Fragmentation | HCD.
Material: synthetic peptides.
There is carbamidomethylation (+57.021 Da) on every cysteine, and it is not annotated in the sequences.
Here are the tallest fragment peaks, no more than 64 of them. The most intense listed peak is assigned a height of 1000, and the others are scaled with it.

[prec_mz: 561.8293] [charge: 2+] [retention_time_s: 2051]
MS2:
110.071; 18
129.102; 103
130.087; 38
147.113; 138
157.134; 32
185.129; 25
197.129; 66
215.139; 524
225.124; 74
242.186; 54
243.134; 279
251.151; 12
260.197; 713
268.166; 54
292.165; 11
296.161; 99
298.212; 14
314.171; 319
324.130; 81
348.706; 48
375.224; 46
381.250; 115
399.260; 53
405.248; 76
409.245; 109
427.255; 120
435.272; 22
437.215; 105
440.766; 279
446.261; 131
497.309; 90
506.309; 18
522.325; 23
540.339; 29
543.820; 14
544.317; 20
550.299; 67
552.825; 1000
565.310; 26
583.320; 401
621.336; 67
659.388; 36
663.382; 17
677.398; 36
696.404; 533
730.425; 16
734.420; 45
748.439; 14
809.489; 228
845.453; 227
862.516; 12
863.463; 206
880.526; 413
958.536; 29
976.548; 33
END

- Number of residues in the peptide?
  Peptide length = 10 residues.

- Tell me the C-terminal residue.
  K, lysine.

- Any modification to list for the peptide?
  No, there is none to report.

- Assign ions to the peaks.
  147.113 y1; 260.197 y2; 375.224 y3; 446.261 y4; 583.320 y5; 292.165 y5²⁺; 696.404 y6; 348.706 y6²⁺; 809.489 y7; 405.248 y7²⁺; 880.526 y8; 440.766 y8²⁺; 497.309 y9²⁺; 243.134 b2; 314.171 b3; 427.255 b4; 540.339 b5; 677.398 b6; 748.439 b7; 863.463 b8; 976.548 b9; 129.102 y1-H2O; 130.087 y1-NH3; 242.186 y2-H2O; 565.310 y5-H2O; 862.516 y8-H2O; 225.124 b2-H2O; 296.161 b3-H2O; 409.245 b4-H2O; 522.325 b5-H2O; 659.388 b6-H2O; 730.425 b7-H2O; 845.453 b8-H2O; 958.536 b9-H2O; 215.139 a2; 399.260 a4; 552.825 precursor-H2O²⁺; 157.134 int. LA-CO; 185.129 int. LA; 251.151 int. IH; 298.212 int. LAI; 324.130 int. HAD; 435.272 int. AIIH; 437.215 int. IHAD; 110.071 imm. H

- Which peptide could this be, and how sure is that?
  * ELAIIHADLK: 0.99